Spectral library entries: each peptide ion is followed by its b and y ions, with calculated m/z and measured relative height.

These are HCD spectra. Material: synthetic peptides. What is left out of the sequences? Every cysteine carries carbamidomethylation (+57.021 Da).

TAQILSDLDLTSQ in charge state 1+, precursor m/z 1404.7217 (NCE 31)
173.092 12 b2
301.151 92 b3
335.156 16 y3
414.235 100 b4
527.319 66 b5
729.378 29 b7
842.462 23 b8
957.489 42 b9
1070.573 14 b10

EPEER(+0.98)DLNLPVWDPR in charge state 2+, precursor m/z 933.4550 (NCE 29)
175.119 3 y1
227.103 1 b2
272.172 100 y2
387.199 6 y3
573.278 6 y4
672.346 3 y5
769.399 62 y6
882.483 15 y7
996.526 20 y8
1097.511 1 b9
1109.610 11 y9
1224.637 21 y10
1381.722 1 y11

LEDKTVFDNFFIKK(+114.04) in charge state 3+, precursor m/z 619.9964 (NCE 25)
243.134 24 b2
261.156 4 y1
325.205 9 y4++
358.161 3 b3
389.251 26 y2
398.739 9 y5++
417.224 2 b7++
455.761 5 y6++
474.737 9 b8++
486.256 3 b4
502.335 56 y3
513.274 4 y7++
531.759 18 b9++
586.809 5 y8++
587.304 6 b5
605.293 21 b10++
649.403 100 y4
678.827 3 b11++
686.372 13 b6
750.914 3 y11++
796.472 21 y5
799.417 5 b13++
808.428 43 y12++
833.440 10 b7
872.949 29 y13++
910.515 9 y6
948.467 20 b8
1025.542 7 y7
1062.510 36 b9
1172.610 3 y8
1209.579 15 b10
1356.647 2 b11

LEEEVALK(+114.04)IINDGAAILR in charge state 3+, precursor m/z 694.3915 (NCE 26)
175.119 6 y1
243.134 67 b2
288.203 18 y2
372.177 20 b3
401.287 13 y3
415.230 5 y8++
471.772 11 y9++
472.324 16 y4
501.219 26 b4
513.777 8 b8++
528.314 5 y10++
543.361 8 y5
570.319 9 b9++
600.288 22 b5
600.383 34 y6
649.383 43 y11++
671.325 23 b6
705.925 26 y12++
715.410 33 y7
741.444 63 y13++
784.409 26 b7
790.978 39 y14++
829.453 100 y8
855.499 25 y15++
920.020 96 y16++
942.537 43 y9
984.542 25 y17++
1026.547 19 b8
1055.621 27 y10
1139.631 22 b9
1252.715 4 b10
1297.759 5 y11

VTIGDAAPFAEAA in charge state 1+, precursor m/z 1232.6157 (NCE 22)
557.293 2 b6
605.293 100 y6
628.330 17 b7
676.330 14 y7
747.367 3 y8
862.394 2 y9
872.451 3 b9
943.488 4 b10
1072.531 4 b11
1143.568 2 b12

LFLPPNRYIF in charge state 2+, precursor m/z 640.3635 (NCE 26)
166.086 20 y1
261.160 61 b2
279.170 4 y2
374.244 15 b3
405.219 2 y6++
453.745 100 y7++
501.282 5 b8++
510.287 19 y8++
557.824 6 b9++
809.430 18 y6
906.483 92 y7
1001.557 5 b8
1019.567 15 y8
1114.641 7 b9

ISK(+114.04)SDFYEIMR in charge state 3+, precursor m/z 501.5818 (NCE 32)
175.119 25 y1
201.123 8 b2
210.125 2 y3++
306.159 23 y2
323.164 1 b5++
356.178 4 y5++
419.243 59 y3
443.261 2 b3
548.286 100 y4
645.320 5 b5
651.811 3 y9++
695.327 5 y10++
711.349 47 y5
792.389 18 b6
858.418 9 y6
955.452 4 b7
973.445 5 y7
1060.477 20 y8

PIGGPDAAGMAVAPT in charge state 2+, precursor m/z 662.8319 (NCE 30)
120.066 7 y1
211.144 1 b2
217.118 100 y2
268.166 1 b3
288.155 14 y3
325.187 1 b4
537.267 4 b6
608.304 5 b7
679.341 5 b8
736.362 7 b9
867.403 9 b10
938.440 19 b11
1037.508 8 b12
1108.546 8 b13

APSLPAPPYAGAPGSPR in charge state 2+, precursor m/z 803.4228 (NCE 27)
169.097 10 b2
256.129 24 b3
272.172 3 y2
359.204 1 y3
369.213 33 b4
466.266 4 b5
486.749 1 y10++
513.278 10 y5
535.275 100 y11++
537.303 25 b6
570.793 2 y12++
584.315 1 y6
619.320 32 y13++
641.337 8 y7
675.862 10 y14++
712.374 3 y8
767.904 4 y16++
875.437 2 y9
894.472 1 b9
965.509 2 b10
972.490 9 y10
1069.542 62 y11
1093.568 3 b12
1140.580 9 y12
1237.632 99 y13
1350.716 2 y14
1437.749 5 y15

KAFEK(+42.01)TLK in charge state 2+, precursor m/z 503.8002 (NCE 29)
147.113 21 y1
200.139 9 b2
260.197 6 y2
323.682 2 b5++
347.208 3 b3
361.245 9 y3
404.234 3 y6++
476.250 4 b4
531.350 15 y4
646.356 5 b5
660.393 16 y5
747.404 11 b6
807.461 76 y6
860.488 15 b7
878.498 100 y7

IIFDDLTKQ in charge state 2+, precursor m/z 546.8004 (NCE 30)
147.076 11 y1
227.175 37 b2
275.171 20 y2
376.219 14 y3
433.716 5 y7++
489.303 6 y4
604.330 12 y5
719.357 19 y6
866.425 100 y7
979.509 9 y8

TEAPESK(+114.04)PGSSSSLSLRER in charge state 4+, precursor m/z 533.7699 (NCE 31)
175.119 2 y1
231.098 28 b2
302.135 7 b3
425.893 19 y12+++
517.783 3 y9++
561.299 7 y10++
589.810 14 y11++
610.982 53 y16+++
634.661 19 y17+++
638.336 100 y12++
759.405 3 y13++
802.921 12 y14++
857.400 2 b7
867.442 10 y15++
915.969 2 y16++
979.477 2 b18++